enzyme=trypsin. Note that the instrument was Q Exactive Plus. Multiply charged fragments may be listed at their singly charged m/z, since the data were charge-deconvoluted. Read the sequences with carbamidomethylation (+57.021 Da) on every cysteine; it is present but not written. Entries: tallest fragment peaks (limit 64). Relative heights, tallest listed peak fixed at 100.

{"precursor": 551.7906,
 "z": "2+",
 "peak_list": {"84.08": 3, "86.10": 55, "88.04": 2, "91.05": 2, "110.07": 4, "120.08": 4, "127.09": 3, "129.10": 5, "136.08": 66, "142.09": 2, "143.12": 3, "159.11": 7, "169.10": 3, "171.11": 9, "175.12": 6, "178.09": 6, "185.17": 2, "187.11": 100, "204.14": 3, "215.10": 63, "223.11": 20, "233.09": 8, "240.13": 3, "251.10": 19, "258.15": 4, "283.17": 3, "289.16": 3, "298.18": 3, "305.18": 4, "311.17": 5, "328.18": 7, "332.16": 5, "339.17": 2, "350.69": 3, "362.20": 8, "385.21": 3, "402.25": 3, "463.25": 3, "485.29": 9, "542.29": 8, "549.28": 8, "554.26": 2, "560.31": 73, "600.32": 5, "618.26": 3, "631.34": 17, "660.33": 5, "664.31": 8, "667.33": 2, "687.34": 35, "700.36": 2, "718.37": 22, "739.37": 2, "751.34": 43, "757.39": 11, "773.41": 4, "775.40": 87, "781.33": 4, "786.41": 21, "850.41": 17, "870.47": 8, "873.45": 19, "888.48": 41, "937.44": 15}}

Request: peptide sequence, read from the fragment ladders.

A precursor at m/z 551.7906 with charge 2+ means a neutral mass of 1101.567 Da.

y series read C-terminus first; origin at water plus a proton (19.018):
y2 204.14: +185.12 = a gap, perhaps G + K
y3 305.18: +101.04 = T
y4 362.20: +57.02 = G
y5 463.25: +101.05 = T
y6 560.31: +97.06 = P
y7 631.34: +71.03 = A
y8 718.37: +87.03 = S
y9 775.40: +57.03 = G
y10 888.48: +113.08 = L/I
The whole peptide (MH+) lies 214.09 above the last y ion, matching a gap, perhaps D + V

From the N-terminus, the b series, with one proton (1.007) as its origin:
b2 215.10: +214.09 = a gap, perhaps D + V
b3 328.18: +113.08 = L/I
b4 385.21: +57.03 = G

What the steps support is (214.09 Da)LGSAPTGT(185.12 Da); they leave the rest open. Mass does not tell L from I, so L stands for either.

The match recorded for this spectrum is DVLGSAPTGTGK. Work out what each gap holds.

Gap 214.09 -> DV (214.095)
Gap 185.12 -> GK (185.116)
Total: 1101.567 Da calculated, 1101.567 Da from the precursor.

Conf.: very high
Fragment assignments: 84.08 Imm-K-NH3, 86.10 Imm-L/I, 88.04 a(1), 129.10 y(1)-H2O, 143.12 internal LG-CO, 169.10 internal AP, 171.11 internal LG, 187.11 a(2), 204.14 y(2), 215.10 b(2), 240.13 internal LGS-H2O, 258.15 internal LGS, 305.18 y(3), 328.18 b(3), 350.69 y(8)-H2O^2+, 362.20 y(4), 385.21 b(4), 463.25 y(5), 542.29 y(6)-H2O, 560.31 y(6), 631.34 y(7), 700.36 y(8)-H2O, 718.37 y(8), 757.39 y(9)-H2O, 775.40 y(9), 870.47 y(10)-H2O, 888.48 y(10)